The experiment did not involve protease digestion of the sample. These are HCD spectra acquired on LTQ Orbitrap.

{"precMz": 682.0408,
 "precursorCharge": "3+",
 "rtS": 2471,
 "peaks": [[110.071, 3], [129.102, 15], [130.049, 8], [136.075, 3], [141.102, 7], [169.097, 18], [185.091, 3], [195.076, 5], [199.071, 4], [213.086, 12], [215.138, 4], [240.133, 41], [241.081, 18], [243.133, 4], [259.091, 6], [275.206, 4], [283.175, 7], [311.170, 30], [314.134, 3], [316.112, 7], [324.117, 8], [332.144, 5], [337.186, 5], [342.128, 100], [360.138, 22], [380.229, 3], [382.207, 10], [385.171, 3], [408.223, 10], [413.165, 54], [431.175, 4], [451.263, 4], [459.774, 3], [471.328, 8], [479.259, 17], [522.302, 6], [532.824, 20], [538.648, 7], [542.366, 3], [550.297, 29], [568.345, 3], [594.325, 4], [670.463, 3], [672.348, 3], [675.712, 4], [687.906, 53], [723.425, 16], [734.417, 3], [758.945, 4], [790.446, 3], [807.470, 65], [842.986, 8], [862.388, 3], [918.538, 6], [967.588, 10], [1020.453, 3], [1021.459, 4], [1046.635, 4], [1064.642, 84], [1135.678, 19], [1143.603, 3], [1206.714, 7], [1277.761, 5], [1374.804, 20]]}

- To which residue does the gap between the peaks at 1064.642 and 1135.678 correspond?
  A difference of 71.036 is observed; it matches alanine (A), residue mass 71.037.

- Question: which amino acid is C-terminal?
  Lysine, i.e. K.

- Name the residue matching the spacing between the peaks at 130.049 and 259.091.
  Measured gap 129.042 versus residue mass 129.043: a match to glutamate (E).

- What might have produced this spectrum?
  (ac)-SETAPAAPAAAPPAEKAPVKK [confident]

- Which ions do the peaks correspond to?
  129.102 y1-18 | 130.049 b1 | 141.102 internal AP-28 | 169.097 internal AP | 240.133 internal APA | 241.081 b2-18 | 259.091 b2 | 275.206 y2 | 311.170 internal APAA | 332.144 a3 | 337.186 internal PAAP | 342.128 b3-18 | 360.138 b3 | 408.223 internal PAAPA | 413.165 b4-18 | 431.175 b4 | 471.328 y4 | 479.259 internal PAAPAA | 532.824 y10^2+ | 542.366 y5 | 568.345 y11^2+ | 594.325 internal PPAEKA | 670.463 y6 | 687.906 y14^2+ | 723.425 y15^2+ | 758.945 y16^2+ | 807.470 y17^2+ | 842.986 y18^2+ | 967.588 y9 | 1046.635 y10-18 | 1064.642 y10 | 1135.678 y11 | 1206.714 y12 | 1277.761 y13 | 1374.804 y14